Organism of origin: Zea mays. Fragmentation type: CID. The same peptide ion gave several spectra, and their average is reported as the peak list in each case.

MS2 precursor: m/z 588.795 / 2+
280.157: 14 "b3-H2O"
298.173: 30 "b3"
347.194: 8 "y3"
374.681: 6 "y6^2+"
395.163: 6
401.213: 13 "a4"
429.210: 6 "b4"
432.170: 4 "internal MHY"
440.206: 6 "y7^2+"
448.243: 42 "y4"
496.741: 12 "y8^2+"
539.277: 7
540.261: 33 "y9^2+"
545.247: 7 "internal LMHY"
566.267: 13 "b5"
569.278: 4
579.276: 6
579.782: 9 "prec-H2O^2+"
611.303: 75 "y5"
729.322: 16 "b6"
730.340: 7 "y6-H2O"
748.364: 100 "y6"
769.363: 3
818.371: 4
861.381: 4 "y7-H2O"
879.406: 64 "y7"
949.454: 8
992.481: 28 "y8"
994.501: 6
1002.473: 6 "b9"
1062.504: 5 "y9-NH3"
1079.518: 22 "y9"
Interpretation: PSLMHYTATR
Confidence: confident, 99%
Molecular formula: C51H81N15O15S; Monoisotopic mass: 1175.5757 Da; Cleavages seen: 8 of 9